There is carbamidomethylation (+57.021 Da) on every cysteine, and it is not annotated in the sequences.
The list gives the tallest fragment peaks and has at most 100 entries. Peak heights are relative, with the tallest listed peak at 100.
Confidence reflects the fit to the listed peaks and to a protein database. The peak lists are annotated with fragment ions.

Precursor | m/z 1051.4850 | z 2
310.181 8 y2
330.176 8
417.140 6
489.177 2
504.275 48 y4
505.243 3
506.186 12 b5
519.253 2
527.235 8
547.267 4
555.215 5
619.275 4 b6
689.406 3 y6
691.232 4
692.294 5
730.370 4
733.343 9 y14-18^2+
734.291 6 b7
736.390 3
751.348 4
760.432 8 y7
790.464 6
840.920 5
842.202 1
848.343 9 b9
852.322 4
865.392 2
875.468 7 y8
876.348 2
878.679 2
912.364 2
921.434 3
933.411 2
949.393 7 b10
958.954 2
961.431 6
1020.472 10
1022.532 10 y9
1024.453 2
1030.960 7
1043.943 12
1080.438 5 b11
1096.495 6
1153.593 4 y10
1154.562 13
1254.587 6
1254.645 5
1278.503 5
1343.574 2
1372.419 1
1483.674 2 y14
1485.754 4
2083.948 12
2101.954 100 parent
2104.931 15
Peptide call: ADAM[+15.9949]TLDGGTMFDAGKPPYK, confident, 99%
Mods: oxidation on M4; Chemical formula: C91H140N22O31S2; Calculated monoisotopic mass: 2100.9496 Da; Precursor error: +2.8 ppm; Intensity explained: 55%; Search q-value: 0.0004; Protein's organism: Mus musculus; Stretches of unproven order: A1-T5, G15-K16, Y19-K20

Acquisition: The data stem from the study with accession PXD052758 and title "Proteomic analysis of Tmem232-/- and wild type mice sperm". Origin (species): Mus musculus. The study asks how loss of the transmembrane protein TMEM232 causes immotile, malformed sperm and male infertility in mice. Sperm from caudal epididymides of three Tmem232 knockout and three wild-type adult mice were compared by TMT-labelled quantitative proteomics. Sample conditions: material: sperm from caudal epididymis; time: 8 weeks old; multiplexed genotypes: Tmem232 knockout and wild type. Digestion was done with trypsin. MS used: timsTOF Pro. Where isotope peaks gave a fragment's charge, it was converted to its singly charged m/z.